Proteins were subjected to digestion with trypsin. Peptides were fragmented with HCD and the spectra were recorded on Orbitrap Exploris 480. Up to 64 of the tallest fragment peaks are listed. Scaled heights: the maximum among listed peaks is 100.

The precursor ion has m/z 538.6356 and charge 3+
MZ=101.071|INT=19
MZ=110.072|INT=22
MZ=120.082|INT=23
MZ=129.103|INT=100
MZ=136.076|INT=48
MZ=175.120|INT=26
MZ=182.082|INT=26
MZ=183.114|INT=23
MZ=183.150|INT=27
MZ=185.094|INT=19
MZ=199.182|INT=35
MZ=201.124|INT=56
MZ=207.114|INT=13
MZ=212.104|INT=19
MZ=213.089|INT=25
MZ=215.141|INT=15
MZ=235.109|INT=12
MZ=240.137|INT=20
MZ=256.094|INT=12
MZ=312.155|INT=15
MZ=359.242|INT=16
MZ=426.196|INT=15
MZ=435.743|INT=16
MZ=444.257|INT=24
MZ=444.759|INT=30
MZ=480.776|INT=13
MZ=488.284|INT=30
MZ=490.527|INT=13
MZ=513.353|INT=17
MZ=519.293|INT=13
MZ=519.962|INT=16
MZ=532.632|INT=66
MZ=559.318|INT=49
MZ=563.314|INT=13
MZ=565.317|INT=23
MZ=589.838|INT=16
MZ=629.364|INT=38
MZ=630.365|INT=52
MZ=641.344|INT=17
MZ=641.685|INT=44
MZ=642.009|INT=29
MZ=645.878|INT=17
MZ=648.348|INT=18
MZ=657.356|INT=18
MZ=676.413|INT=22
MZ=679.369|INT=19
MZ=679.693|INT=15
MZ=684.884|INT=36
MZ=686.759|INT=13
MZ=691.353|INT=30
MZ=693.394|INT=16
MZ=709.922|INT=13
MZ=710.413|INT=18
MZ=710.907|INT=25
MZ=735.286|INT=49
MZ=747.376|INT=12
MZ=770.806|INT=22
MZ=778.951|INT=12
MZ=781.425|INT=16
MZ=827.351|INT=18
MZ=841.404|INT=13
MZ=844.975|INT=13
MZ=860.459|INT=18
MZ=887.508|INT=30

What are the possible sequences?
EVQKLEEKAAELAR 0.99

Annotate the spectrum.
imm. Q at 101.07, y1 at 175.12, a2 at 201.12, y3 at 359.24, y8-NH3++ at 435.74, y8++ at 444.26, y4 at 488.28, b9-H2O++ at 519.29, prec-H2O+++ at 532.63, y5 at 559.32, y10++ at 565.32, y11++ at 629.36, y6 at 630.37, b12++ at 684.88, y12++ at 693.39, y8 at 887.51

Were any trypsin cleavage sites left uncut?
Missed cleavage count: 2; located after K4 and K8.